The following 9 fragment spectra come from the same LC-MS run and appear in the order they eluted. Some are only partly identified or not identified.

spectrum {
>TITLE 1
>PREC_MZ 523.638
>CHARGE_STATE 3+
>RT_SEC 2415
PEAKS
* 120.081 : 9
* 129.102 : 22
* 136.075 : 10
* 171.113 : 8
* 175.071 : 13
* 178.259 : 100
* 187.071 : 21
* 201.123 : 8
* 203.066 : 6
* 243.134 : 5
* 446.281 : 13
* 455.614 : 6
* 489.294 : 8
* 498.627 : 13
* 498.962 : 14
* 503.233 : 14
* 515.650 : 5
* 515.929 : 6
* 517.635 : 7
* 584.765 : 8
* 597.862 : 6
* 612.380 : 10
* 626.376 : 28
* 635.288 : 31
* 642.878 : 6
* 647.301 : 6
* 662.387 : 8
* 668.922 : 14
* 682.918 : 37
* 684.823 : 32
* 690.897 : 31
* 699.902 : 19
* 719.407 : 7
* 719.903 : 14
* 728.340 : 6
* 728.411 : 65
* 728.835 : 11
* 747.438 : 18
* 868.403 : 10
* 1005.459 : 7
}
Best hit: LGNWRIKRQVLEG
How sure: near certain, 99%
Competing matches: nothing close
Theoretical neutral mass: 1567.8947 Da
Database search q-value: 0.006
Ion assignments:
ion	m/z
b2	171.113
y2-H2O	187.071
parent-H2O^3	517.635
b10^2	626.376
y10^2	642.878
b11^2	682.918
y11-H2O^2	690.897
y11^2	699.902
y12-H2O^2	719.407
y12-NH3^2	719.903
y12^2	728.411
b12^2	747.438

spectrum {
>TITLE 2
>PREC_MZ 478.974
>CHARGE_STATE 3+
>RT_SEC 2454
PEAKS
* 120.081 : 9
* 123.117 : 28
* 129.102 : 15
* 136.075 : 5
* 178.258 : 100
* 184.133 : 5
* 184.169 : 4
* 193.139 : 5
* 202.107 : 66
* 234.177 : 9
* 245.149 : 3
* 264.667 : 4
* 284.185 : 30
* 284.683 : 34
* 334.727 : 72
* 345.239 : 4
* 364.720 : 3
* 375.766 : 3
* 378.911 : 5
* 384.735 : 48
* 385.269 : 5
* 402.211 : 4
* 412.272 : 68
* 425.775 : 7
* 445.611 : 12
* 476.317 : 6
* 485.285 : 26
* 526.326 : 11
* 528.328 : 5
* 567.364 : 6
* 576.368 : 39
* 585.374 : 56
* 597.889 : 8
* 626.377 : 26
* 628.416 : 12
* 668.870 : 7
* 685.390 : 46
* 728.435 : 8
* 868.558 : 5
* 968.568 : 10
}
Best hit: no reliable match

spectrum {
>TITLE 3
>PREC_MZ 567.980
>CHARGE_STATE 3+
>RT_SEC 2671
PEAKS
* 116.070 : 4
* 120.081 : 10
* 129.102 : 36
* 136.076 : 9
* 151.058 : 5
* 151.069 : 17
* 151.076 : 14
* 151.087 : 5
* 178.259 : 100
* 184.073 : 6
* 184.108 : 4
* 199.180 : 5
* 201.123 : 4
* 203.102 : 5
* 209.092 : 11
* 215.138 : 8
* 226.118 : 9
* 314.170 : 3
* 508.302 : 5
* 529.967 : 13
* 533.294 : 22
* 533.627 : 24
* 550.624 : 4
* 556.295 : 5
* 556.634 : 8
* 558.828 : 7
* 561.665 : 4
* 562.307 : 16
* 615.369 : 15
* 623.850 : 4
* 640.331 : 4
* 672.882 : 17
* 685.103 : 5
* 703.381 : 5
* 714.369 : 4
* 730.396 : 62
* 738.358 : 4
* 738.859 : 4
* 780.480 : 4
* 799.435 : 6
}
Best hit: NKDDLTLSRSLGLGGR
How sure: very likely, 90%
Competing matches: nothing close
Theoretical neutral mass: 1700.9169 Da
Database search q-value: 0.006
Ion assignments:
ion	m/z
b2-NH3	226.118
y10^2	508.302
y15^3	529.967
y11^2	558.828
parent-NH3^3	562.307
y12^2	615.369
y13^2	672.882
y14^2	730.396

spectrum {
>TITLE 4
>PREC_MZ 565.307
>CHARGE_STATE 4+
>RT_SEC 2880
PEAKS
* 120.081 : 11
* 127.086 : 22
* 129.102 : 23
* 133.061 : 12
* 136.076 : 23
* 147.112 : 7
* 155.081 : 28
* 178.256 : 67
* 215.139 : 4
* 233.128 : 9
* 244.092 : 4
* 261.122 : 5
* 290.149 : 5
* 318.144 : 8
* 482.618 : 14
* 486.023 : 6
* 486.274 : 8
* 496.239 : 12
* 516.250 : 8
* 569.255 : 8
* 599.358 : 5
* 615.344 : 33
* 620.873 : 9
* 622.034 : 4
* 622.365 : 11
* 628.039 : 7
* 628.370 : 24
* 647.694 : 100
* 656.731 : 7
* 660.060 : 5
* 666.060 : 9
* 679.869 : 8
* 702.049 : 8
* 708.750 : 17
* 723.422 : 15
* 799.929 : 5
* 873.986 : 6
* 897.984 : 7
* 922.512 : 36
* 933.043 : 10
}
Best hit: GPYPPSVDWRKKGNFVSPVK
How sure: very likely, 90%
Competing matches: nothing close
Theoretical neutral mass: 2257.2008 Da
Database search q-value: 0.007
Ion assignments:
ion	m/z
immonium F	120.081
a2	127.086
y1-H2O	129.102
immonium Y	136.076
y1	147.112
b2	155.081
internal-PY-CO	233.128
internal-PY	261.122
a3	290.149
b3	318.144
y12^3	482.618
y17^4	486.023
y17^4 M+1	486.274
internal-PPSVD	496.239
y16^3	615.344
y17^3	647.694
y18^3	702.049
y12^2	723.422
y15^2	873.986
y16^2	922.512

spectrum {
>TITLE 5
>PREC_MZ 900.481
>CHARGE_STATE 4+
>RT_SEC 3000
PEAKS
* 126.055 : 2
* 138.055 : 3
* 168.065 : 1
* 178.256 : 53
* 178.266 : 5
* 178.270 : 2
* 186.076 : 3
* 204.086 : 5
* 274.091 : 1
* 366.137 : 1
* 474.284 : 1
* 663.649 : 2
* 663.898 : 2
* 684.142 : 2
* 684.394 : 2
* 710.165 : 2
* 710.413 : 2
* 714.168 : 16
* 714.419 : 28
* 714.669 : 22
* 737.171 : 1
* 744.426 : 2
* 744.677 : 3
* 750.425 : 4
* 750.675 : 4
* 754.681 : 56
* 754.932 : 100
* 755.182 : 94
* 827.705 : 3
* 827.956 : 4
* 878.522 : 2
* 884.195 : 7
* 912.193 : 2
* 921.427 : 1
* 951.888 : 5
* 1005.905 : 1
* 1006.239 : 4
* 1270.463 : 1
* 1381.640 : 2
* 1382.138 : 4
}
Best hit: not identified

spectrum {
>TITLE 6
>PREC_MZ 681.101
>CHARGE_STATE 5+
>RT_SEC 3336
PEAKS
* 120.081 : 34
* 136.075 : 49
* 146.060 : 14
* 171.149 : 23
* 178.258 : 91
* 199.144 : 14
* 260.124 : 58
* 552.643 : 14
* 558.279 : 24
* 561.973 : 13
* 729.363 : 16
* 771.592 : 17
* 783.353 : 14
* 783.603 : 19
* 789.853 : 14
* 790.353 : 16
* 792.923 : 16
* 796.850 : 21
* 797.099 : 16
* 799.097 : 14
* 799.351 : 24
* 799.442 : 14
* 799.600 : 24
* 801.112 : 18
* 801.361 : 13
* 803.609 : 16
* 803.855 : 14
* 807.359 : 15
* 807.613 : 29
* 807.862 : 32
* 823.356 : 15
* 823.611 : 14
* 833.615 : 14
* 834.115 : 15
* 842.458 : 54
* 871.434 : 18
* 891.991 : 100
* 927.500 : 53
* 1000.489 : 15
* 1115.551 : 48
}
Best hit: no reliable match

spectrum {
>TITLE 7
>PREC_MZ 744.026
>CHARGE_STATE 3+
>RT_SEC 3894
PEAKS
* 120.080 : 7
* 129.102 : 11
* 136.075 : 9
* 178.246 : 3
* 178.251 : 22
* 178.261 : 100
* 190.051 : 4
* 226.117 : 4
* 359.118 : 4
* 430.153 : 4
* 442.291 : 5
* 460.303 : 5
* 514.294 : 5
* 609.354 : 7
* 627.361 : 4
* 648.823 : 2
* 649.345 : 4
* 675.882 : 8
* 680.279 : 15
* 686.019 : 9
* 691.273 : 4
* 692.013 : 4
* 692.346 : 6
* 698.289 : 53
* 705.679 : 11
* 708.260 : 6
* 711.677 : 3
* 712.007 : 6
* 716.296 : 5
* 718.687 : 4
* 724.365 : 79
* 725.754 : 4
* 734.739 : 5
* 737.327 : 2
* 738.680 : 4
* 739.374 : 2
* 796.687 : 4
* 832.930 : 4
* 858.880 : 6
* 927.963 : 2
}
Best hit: unidentified

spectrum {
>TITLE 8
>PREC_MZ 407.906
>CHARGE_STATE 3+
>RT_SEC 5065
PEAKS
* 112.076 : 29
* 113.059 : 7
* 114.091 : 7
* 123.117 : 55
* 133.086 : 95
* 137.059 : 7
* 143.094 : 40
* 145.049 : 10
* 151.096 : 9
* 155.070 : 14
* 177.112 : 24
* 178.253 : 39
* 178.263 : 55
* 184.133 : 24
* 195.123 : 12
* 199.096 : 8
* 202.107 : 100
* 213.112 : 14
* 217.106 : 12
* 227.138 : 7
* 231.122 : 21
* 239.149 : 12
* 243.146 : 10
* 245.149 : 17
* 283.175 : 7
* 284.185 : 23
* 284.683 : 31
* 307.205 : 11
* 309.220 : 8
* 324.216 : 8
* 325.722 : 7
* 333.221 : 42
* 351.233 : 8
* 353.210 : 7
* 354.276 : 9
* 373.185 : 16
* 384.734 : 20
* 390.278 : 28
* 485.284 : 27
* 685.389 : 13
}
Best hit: unknown

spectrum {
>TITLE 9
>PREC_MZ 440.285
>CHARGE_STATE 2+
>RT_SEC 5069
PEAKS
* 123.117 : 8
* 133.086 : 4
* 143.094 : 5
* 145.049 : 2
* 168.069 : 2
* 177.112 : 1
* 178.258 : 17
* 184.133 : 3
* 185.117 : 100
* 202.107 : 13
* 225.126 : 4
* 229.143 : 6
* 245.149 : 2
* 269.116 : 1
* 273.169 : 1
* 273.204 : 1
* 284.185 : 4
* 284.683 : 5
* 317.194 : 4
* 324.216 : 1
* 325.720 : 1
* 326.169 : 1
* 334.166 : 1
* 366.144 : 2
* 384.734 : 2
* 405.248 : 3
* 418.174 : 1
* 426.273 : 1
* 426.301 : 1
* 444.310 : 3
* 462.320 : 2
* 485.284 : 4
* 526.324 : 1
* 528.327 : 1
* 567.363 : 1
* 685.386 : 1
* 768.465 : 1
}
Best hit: unknown

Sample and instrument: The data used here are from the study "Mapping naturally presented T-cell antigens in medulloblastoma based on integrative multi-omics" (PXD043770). Sampled organism(s): Homo sapiens. Sample conditions: material: brain tumor tissue; clinical group: medulloblastoma; extract: HLA class II immunoprecipitation (Tü39 and L243). No protease step here; the peptides were measured undigested. How were the spectra acquired? On Orbitrap Fusion Lumos, using HCD.